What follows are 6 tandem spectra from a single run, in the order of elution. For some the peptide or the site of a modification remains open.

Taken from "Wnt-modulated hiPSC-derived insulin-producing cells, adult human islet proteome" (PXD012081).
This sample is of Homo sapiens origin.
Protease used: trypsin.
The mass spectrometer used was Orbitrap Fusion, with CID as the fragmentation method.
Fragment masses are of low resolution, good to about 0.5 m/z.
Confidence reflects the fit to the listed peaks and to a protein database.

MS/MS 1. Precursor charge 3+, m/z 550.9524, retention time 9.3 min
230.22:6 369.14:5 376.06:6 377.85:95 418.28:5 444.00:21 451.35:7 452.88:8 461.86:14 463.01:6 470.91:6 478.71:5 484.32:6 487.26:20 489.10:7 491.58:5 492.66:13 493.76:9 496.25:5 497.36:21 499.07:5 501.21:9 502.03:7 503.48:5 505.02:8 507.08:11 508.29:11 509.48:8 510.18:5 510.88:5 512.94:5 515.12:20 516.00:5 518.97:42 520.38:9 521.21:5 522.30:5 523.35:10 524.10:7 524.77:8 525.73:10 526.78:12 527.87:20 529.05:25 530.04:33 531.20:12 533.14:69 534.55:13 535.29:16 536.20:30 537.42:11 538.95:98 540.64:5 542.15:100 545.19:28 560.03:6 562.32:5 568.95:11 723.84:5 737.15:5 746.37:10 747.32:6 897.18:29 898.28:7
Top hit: not identified

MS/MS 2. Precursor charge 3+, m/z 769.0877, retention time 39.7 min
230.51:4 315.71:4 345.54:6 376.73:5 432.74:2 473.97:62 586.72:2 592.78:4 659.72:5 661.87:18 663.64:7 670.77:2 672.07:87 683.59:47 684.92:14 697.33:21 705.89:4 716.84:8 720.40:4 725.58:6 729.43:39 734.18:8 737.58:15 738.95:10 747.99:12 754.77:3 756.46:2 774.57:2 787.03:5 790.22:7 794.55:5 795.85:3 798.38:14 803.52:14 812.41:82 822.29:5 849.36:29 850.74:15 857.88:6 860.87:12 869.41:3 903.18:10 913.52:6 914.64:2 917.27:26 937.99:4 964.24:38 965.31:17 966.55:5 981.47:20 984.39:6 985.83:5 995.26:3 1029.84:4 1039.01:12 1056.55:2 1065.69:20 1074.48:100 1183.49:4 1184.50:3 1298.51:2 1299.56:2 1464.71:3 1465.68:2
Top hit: no peptide assigned

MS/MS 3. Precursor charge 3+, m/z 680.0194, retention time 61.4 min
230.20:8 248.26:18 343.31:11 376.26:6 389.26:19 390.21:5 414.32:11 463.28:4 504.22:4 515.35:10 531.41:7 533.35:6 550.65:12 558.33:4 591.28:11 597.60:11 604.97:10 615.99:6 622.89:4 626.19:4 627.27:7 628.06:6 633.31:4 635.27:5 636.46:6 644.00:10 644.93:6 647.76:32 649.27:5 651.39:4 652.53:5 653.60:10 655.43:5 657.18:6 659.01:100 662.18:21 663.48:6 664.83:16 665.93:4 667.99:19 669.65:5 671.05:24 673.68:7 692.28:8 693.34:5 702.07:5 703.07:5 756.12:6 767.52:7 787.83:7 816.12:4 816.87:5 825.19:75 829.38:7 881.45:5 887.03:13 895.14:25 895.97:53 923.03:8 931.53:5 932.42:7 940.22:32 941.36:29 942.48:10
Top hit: no peptide assigned

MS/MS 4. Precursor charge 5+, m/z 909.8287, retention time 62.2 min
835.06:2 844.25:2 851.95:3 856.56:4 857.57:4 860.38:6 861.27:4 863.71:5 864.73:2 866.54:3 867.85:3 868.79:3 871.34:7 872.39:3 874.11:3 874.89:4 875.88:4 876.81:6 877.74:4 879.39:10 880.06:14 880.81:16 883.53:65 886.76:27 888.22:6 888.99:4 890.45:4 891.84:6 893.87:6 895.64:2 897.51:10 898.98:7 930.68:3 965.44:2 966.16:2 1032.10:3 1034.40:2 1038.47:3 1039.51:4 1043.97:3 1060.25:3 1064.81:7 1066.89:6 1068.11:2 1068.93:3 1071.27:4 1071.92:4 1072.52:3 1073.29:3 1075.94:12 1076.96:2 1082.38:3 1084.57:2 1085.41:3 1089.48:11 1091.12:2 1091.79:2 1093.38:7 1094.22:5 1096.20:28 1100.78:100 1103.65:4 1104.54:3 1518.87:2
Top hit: unassigned

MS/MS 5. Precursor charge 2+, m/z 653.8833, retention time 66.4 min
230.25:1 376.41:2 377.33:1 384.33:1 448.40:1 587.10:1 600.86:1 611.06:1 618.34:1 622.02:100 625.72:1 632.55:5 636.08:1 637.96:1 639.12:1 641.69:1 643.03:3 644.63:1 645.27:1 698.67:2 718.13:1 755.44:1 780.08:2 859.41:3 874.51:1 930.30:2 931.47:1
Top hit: [+229.1629]-M[+15.9949]APSLWK[+229.1629] (unlikely, 30%); alternatively [+229.1629]-M[+15.9949]QGQGALK[+229.1629] (unlikely, 20%)
More than one peptide fits the precursor and some of the fragments.
What each peak is for the first candidate: 632.55 -> b4 | 859.41 -> y5

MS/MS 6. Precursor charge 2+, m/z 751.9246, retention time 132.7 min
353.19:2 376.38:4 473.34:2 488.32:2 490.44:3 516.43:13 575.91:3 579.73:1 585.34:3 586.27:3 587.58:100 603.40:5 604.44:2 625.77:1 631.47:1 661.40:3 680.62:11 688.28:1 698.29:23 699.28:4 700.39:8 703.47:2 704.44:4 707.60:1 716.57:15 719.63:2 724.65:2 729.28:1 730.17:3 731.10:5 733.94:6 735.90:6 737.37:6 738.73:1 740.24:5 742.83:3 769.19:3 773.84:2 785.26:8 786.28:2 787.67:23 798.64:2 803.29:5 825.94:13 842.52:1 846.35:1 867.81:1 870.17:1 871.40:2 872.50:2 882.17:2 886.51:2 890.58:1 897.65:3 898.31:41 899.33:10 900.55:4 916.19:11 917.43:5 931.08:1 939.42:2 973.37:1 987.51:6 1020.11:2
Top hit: [+229.1629]-EC[+57.0215]GQVLNPK[+229.1629] (unlikely, 35%)
What each peak is: 587.58 -> y3 | 898.31 -> b6-H2O | 916.19 -> b6 | 899.33 -> b6-H2O M+1 | 700.39 -> y4 | 785.26 -> b5-H2O | 803.29 -> b5 | 704.44 -> b4 | 376.38 -> y1